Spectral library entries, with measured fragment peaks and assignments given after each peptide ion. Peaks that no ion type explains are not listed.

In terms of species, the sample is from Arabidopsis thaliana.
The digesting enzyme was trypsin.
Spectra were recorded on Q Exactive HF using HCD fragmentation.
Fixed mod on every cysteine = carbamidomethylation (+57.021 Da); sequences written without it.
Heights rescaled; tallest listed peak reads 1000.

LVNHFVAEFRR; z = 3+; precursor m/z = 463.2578
MZ 158.092 INT 93 [y1-NH3]
MZ 175.119 INT 608 [y1]
MZ 185.165 INT 590 [a2]
MZ 213.160 INT 135 [b2]
MZ 239.648 INT 316 [y3++]
MZ 354.527 INT 151 [y8+++]
MZ 389.224 INT 113 [y6++]
MZ 392.541 INT 141 [y9+++]
MZ 399.179 INT 116 [internal NHF]
MZ 425.564 INT 91 [y10+++]
MZ 457.253 INT 320 [p-H2O+++]
MZ 478.285 INT 148 [y3]
MZ 531.285 INT 467 [y8++]
MZ 579.795 INT 278 [y9-NH3++]
MZ 588.307 INT 1000 [y9++]
MZ 629.330 INT 102 [y10-NH3++]
MZ 637.842 INT 345 [y10++]
MZ 661.344 INT 161 [y5-NH3]
MZ 678.372 INT 125 [y5]
MZ 760.415 INT 151 [y6-NH3]
MZ 777.436 INT 137 [y6]
MZ 907.482 INT 125 [y7-NH3]
MZ 924.510 INT 137 [y7]
Reliability: 99%

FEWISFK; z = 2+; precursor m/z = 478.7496
MZ 147.113 INT 306 [y1]
MZ 159.092 INT 434 [imm(W)]
MZ 201.123 INT 28 [internal IS]
MZ 207.113 INT 85 [internal SF-CO]
MZ 235.108 INT 35 [internal SF]
MZ 249.123 INT 1000 [a2]
MZ 272.176 INT 224 [internal WI-CO]
MZ 276.170 INT 45 [y2-H2O]
MZ 277.118 INT 281 [b2]
MZ 288.135 INT 23 [internal EW-CO]
MZ 294.181 INT 278 [y2]
MZ 298.119 INT 46 [internal EW-H2O]
MZ 300.171 INT 137 [internal WI]
MZ 316.129 INT 87 [internal EW]
MZ 332.178 INT 64 [y5-NH3++]
MZ 363.204 INT 37 [y3-H2O]
MZ 369.192 INT 72 [internal WIS-H2O]
MZ 381.213 INT 838 [y3]
MZ 387.204 INT 92 [internal WIS]
MZ 429.215 INT 18 [internal EWI]
MZ 463.197 INT 41 [b3]
MZ 476.289 INT 29 [y4-H2O]
MZ 494.297 INT 304 [y4]
MZ 662.369 INT 36 [y5-H2O]
MZ 663.356 INT 31 [y5-NH3]
MZ 680.377 INT 788 [y5]
MZ 791.408 INT 110 [y6-H2O]
MZ 809.419 INT 339 [y6]
Reliability: 99%

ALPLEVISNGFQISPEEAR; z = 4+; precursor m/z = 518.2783
MZ 157.134 INT 350 [a2]
MZ 158.093 INT 22 [y1-NH3]
MZ 175.119 INT 95 [y1]
MZ 177.102 INT 53 [internal GF-CO]
MZ 183.149 INT 100 [internal LP-CO]
MZ 185.128 INT 126 [b2]
MZ 199.107 INT 26 [internal PE-CO]
MZ 201.123 INT 41 [internal IS]
MZ 202.082 INT 37 [internal SN]
MZ 205.097 INT 31 [internal GF]
MZ 211.144 INT 131 [internal LP]
MZ 227.103 INT 36 [internal PE]
MZ 246.156 INT 168 [y2]
MZ 259.104 INT 58 [internal SNG]
MZ 276.134 INT 57 [internal FQ]
MZ 282.181 INT 30 [b3]
MZ 301.151 INT 248 [y5++]
MZ 319.139 INT 39 [internal NGF]
MZ 333.157 INT 46 [internal GFQ]
MZ 340.187 INT 332 [internal PLE]
MZ 342.202 INT 25 [internal LEV]
MZ 344.667 INT 41 [y6++]
MZ 375.200 INT 112 [y3]
MZ 439.255 INT 322 [internal PLEV]
MZ 456.231 INT 40 [y8-H2O++]
MZ 486.227 INT 26 [y4-H2O]
MZ 504.240 INT 108 [y4]
MZ 524.301 INT 67 [b5]
MZ 552.339 INT 132 [internal PLEVI]
MZ 584.268 INT 49 [y5-NH3]
MZ 595.382 INT 35 [a6]
MZ 601.294 INT 1000 [y5]
MZ 623.377 INT 120 [b6]
MZ 639.372 INT 31 [internal PLEVIS]
MZ 688.326 INT 570 [y6]
MZ 801.409 INT 292 [y7]
MZ 912.444 INT 73 [y8-NH3]
MZ 929.470 INT 148 [y8]
MZ 1076.541 INT 22 [y9]
MZ 1133.551 INT 23 [y10]
Reliability: 99%

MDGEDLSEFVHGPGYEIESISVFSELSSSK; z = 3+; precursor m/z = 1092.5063
MZ 147.113 INT 107 [y1]
MZ 201.124 INT 134 [internal LS]
MZ 229.118 INT 153 [internal DL]
MZ 243.132 INT 119 [internal EI]
MZ 247.075 INT 248 [b2]
MZ 302.099 INT 201 [internal DGE]
MZ 304.097 INT 170 [b3]
MZ 321.179 INT 137 [y3]
MZ 408.210 INT 242 [y4]
MZ 417.126 INT 155 [internal DGED]
MZ 433.139 INT 116 [b4]
MZ 521.295 INT 167 [y5]
MZ 548.167 INT 187 [b5]
MZ 650.340 INT 125 [y6]
MZ 737.369 INT 364 [y7]
MZ 882.360 INT 151 [b16++]
MZ 884.437 INT 635 [y8]
MZ 983.506 INT 295 [y9]
MZ 1070.538 INT 1000 [y10]
MZ 1077.026 INT 186 [y20++]
MZ 1103.482 INT 153 [b20++]
MZ 1183.621 INT 228 [y11]
MZ 1270.655 INT 419 [y12]
MZ 1308.132 INT 233 [y24++]
MZ 1364.665 INT 103 [y25++]
MZ 1399.695 INT 320 [y13]
MZ 1422.187 INT 105 [y26++]
MZ 1512.780 INT 142 [y14]
MZ 2015.976 INT 100 [y19]
Reliability: 99%